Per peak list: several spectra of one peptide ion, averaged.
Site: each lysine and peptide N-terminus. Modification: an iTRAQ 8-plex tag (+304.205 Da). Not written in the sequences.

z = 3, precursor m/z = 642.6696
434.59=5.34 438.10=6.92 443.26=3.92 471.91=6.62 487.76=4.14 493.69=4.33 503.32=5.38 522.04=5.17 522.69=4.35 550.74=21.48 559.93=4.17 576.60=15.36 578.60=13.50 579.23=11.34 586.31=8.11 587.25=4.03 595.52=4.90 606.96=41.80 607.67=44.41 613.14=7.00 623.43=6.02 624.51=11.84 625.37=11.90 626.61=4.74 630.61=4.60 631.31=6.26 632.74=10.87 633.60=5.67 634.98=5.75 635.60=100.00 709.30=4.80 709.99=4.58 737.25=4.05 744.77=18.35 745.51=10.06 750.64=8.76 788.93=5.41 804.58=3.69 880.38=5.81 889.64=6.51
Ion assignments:
438.10 → y(4)
737.25 → y(7) +DLA
503.32 → b(2) +VV
804.58 → b(5) +PGF
744.77 → b(13) 2+
550.74 → b(9)-H2O 2+
586.31 → b(10)-H2O 2+
Proposed sequence: VVPGFLGGSADLASSNM (highly likely)
Calculated mass: 1924.9871 Da
Matched intensity: 15%
Backbone bonds with an ion: 4 of 16
From protein: Transketolase-1, chloroplastic (TKL-1, Q8RWV0)
Protein positions: 447-463
Organism: Arabidopsis thaliana

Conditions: This sample is of Arabidopsis thaliana origin. Fragmentation = CID. Low-resolution MS/MS; allow 0.5 m/z on fragment masses.